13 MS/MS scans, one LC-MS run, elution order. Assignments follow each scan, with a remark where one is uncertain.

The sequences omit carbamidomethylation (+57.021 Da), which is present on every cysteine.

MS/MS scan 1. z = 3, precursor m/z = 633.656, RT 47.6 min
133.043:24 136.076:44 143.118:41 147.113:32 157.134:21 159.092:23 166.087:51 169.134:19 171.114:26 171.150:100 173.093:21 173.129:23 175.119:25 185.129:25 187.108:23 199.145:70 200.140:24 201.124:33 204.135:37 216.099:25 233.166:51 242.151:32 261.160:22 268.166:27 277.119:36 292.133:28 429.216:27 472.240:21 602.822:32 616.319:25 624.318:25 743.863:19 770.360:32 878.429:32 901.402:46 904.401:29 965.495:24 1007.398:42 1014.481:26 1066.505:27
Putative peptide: AKDVSGVEVLMDQHQSR 90%
Cleavages seen: 5 of 16
Fragment assignments: 175.119 y1, 770.360 y6, 901.402 y7, 1014.481 y8, 200.140 b2

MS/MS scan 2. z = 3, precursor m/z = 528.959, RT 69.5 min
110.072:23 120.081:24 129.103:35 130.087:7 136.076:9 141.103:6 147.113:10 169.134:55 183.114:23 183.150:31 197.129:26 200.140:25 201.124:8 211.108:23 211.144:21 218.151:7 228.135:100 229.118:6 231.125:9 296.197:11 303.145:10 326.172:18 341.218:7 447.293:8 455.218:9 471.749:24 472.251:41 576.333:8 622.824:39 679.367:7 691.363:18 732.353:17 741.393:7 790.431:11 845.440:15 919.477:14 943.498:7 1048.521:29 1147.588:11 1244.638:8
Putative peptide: LNIPVEEVDETKAK 99%
Cleavages seen: 11 of 13
Fragment assignments: 147.113 y1, 218.151 y2, 447.293 y4, 576.333 y5, 691.363 y6, 790.431 y7, 919.477 y8, 1048.521 y9, 1147.588 y10, 1244.638 y11, 622.824 y11(2+), 679.367 y12(2+), 228.135 b2, 341.218 b3, 129.103 y1-H2O, 130.087 y1-NH3, 201.124 y2-NH3, 211.108 b2-NH3, 200.140 a2, 169.134 internal-PV-CO, 183.150 internal-IP-CO, 197.129 internal-PV, 211.144 internal-IP, 229.118 internal-VE, 326.172 internal-PVE, 455.218 internal-PVEE

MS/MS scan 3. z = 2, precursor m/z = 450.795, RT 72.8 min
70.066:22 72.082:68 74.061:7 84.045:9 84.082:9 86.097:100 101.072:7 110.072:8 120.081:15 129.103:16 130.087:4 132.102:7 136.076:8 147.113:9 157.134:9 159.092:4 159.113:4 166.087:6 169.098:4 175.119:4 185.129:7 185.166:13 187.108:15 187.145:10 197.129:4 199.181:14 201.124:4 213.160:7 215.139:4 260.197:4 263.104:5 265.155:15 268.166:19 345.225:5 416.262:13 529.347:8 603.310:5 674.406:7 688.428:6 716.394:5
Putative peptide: VLVIITDK 35%; alternatively VLVLITDK 35%
Fragment assignments (best match): 147.113 y1, 688.428 y6, 213.160 b2, 129.103 y1-H2O, 130.087 y1-NH3, 185.166 a2, 187.145 internal-IT-CO, 197.129 internal-IT-H2O, 215.139 internal-IT, 72.082 Imm-V, 74.061 Imm-T, 84.082 Imm-K-NH3, 86.097 Imm-L/I

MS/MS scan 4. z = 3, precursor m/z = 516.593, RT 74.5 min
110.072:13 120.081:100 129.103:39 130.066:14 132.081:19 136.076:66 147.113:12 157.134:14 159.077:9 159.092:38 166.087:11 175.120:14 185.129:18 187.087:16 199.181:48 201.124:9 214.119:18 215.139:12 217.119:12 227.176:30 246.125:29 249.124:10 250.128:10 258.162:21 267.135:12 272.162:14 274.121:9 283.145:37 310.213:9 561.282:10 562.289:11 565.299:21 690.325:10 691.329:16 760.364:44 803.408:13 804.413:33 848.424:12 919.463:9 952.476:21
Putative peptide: FYWVDGSKPGYTK 90%
Cleavages seen: 3 of 12
Fragment assignments: 147.113 y1, 565.299 y5, 952.476 y9, 129.103 y1-H2O, 283.145 a2, 120.081 Imm-F, 136.076 Imm-Y, 159.092 Imm-W

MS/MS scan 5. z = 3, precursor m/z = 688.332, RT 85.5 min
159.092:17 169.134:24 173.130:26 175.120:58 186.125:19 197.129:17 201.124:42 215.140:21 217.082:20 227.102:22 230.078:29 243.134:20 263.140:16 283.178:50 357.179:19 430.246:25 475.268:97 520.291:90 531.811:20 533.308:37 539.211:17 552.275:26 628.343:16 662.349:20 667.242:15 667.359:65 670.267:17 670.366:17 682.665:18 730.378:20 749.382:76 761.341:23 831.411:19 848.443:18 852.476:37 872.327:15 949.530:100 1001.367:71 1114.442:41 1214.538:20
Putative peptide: NDTAHMSDELPGKFPFTR 99%
Cleavages seen: 10 of 17
Fragment assignments: 175.120 y1, 520.291 y4, 667.359 y5, 852.476 y7, 949.530 y8, 475.268 y8(2+), 531.811 y9(2+), 831.411 y14(2+), 230.078 b2, 670.267 b6, 872.327 b8, 1001.367 b9, 1114.442 b10, 186.125 internal-GK, 215.140 internal-EL-CO, 217.082 internal-DT, 243.134 internal-EL, 283.178 internal-PGK, 430.246 internal-PGKF

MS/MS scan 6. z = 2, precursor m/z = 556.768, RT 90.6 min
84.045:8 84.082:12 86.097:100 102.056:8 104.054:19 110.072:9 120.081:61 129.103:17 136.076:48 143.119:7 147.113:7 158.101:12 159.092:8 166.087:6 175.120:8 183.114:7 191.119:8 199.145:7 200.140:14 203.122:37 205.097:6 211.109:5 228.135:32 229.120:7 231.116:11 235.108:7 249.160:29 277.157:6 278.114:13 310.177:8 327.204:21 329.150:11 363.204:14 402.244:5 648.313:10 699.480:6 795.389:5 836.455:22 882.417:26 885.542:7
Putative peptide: MVSFMDNIR 99%
Cleavages seen: 5 of 8
Fragment assignments: 175.120 y1, 402.244 y3, 648.313 y5, 795.389 y6, 882.417 y7, 231.116 b2, 203.122 a2, 200.140 internal-NI-CO, 228.135 internal-NI, 235.108 internal-SF, 86.097 Imm-L/I, 104.054 Imm-M, 120.081 Imm-F

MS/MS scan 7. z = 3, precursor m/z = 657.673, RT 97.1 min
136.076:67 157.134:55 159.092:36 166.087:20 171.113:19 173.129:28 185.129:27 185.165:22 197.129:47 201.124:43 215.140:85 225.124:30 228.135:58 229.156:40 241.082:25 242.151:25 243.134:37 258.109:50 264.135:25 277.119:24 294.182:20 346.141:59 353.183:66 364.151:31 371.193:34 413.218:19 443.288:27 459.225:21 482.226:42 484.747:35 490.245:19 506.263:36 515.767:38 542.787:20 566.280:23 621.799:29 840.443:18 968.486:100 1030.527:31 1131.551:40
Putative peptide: AIGELQEIEDNHTLFNK 60%
Fragment assignments: 185.129 b2, 242.151 b3, 371.193 b4, 353.183 b4-H2O, 157.134 a2

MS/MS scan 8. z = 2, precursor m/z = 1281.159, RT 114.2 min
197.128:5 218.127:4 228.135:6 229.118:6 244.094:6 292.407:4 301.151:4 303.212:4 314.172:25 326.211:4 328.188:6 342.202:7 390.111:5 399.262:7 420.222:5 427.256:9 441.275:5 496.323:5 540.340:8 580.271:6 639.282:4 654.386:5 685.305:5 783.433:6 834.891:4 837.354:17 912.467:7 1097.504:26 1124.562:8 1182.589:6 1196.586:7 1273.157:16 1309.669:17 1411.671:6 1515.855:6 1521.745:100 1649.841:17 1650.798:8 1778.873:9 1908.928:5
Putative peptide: VVDLLNEEKPDLVFLQECSSAR 99%
Cleavages seen: 12 of 21
Fragment assignments: 420.222 y4, 837.354 y7, 1097.504 y9, 1196.586 y10, 1309.669 y11, 1521.745 y13, 1649.841 y14, 1778.873 y15, 1124.562 y19(2+), 314.172 b3, 427.256 b4, 540.340 b5, 654.386 b6, 783.433 b7, 912.467 b8, 399.262 a4, 228.135 internal-LN, 229.118 internal-DL, 244.094 internal-NE, 328.188 internal-VDL, 342.202 internal-DLL, 441.275 internal-VDLL

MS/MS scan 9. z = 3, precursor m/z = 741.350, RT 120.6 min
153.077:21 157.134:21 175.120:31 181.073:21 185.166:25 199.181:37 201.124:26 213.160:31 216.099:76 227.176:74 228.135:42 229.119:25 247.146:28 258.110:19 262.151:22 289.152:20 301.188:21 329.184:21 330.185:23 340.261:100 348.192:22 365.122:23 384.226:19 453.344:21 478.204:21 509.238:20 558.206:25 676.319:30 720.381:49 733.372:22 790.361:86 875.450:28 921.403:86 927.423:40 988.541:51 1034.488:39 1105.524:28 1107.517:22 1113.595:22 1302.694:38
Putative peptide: SGAISSDELEQALMNNNWSR 90%
Cleavages seen: 9 of 19
Fragment assignments: 175.120 y1, 262.151 y2, 676.319 y5, 790.361 y6, 921.403 y7, 1034.488 y8, 1105.524 y9, 216.099 b3, 329.184 b4, 509.238 y8-NH3(2+), 301.188 a4

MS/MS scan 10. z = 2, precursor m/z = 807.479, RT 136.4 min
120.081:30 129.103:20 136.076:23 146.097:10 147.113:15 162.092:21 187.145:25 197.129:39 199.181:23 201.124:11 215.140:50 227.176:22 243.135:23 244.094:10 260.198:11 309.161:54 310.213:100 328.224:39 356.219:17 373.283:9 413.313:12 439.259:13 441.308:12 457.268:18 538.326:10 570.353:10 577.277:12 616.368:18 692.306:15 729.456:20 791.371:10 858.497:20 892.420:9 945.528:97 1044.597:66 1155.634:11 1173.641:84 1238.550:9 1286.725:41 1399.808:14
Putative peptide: LTLLEVSELNELLK 99%
Cleavages seen: 11 of 13
Fragment assignments: 147.113 y1, 260.198 y2, 373.283 y3, 616.368 y5, 729.456 y6, 858.497 y7, 945.528 y8, 1044.597 y9, 1173.641 y10, 1286.725 y11, 1399.808 y12, 215.140 b2, 328.224 b3, 441.308 b4, 570.353 b5, 129.103 y1-H2O, 1155.634 y10-H2O, 197.129 b2-H2O, 310.213 b3-H2O, 187.145 a2, 413.313 a4, 199.181 internal-LL-CO, 227.176 internal-LL, 243.135 internal-LE, 244.094 internal-NE, 356.219 internal-LLE, 457.268 internal-TLLE

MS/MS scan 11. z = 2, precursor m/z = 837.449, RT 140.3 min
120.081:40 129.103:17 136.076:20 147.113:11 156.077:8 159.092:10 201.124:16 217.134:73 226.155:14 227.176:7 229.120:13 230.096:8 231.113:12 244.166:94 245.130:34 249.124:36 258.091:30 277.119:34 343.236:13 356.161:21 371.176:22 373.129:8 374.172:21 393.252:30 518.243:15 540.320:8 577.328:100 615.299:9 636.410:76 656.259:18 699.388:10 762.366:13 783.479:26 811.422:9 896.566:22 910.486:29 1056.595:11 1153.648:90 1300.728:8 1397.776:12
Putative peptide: EFPFPCLFPPVVPK 99%
Cleavages seen: 10 of 13
Fragment assignments: 147.113 y1, 244.166 y2, 343.236 y3, 636.410 y6, 783.479 y7, 896.566 y8, 1056.595 y9, 1153.648 y10, 577.328 y10(2+), 1300.728 y11, 1397.776 y12, 699.388 y12(2+), 277.119 b2, 374.172 b3, 129.103 y1-H2O, 226.155 y2-H2O, 356.161 b3-H2O, 249.124 a2, 217.134 internal-FP-CO, 230.096 internal-PC-CO, 245.130 internal-FP, 258.091 internal-PC, 371.176 internal-PCL, 393.252 internal-PPVV, 518.243 internal-FPCL, 615.299 internal-PFPCL, 762.366 internal-PFPCLF, 120.081 Imm-F

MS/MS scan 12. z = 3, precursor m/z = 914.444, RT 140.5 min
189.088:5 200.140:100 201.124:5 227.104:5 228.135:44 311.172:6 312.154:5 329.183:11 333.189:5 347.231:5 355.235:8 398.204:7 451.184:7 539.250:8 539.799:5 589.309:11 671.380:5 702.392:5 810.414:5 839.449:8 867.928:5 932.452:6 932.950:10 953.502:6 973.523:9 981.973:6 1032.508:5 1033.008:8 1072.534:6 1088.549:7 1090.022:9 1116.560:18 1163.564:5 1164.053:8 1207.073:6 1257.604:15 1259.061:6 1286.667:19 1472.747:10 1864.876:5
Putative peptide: NITSFDTVEDFWGIYNHIQQASR 99%
Cleavages seen: 17 of 22
Fragment assignments: 333.189 y3, 589.309 y5, 702.392 y6, 839.449 y7, 953.502 y8, 1116.560 y9, 1286.667 y11, 1472.747 y12, 810.414 y13(2+), 867.928 y14(2+), 932.452 y15(2+), 981.973 y16(2+), 1032.508 y17(2+), 1090.022 y18(2+), 1163.564 y19(2+), 1207.073 y20(2+), 1257.604 y21(2+), 228.135 b2, 329.183 b3, 311.172 b3-H2O, 312.154 b3-NH3, 398.204 b4-H2O, 200.140 a2, 189.088 internal-TS, 201.124 internal-TV, 451.184 internal-TSFD, 932.950 y15(2+) 13C, 1033.008 y17(2+) 13C

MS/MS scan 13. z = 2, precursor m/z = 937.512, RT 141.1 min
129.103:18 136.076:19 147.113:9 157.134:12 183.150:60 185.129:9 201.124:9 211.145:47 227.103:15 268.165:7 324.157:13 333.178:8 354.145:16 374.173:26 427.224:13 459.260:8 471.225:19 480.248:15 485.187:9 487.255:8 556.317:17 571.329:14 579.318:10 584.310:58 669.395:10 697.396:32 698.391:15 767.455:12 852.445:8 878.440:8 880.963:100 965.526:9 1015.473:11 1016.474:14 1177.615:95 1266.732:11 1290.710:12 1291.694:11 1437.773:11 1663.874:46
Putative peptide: IPPEFIPDISSVVFGEK 99%
Cleavages seen: 11 of 16
Fragment assignments: 147.113 y1, 333.178 y3, 480.248 y4, 579.318 y5, 852.445 y8, 965.526 y9, 1177.615 y11, 1290.710 y12, 1437.773 y13, 1663.874 y15, 880.963 y16(2+), 211.145 b2, 584.310 b5, 697.396 b6, 129.103 y1-H2O, 183.150 a2, 556.317 a5, 201.124 internal-IS, 227.103 internal-PE, 324.157 internal-PPE, 374.173 internal-PEF, 471.225 internal-PPEF, 487.255 internal-PEFI

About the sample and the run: In terms of species, the sample is from Nematostella vectensis. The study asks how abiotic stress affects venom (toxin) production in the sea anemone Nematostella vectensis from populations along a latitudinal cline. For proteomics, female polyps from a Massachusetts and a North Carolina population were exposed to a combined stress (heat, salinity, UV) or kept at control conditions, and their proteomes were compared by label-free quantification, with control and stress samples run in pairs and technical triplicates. The sample: material: whole polyps (3 females pooled); strain: North Carolina population; treatment: control (20 °C, normal conditions). For digestion, trypsin was used. Data were collected with HCD fragmentation on Q Exactive.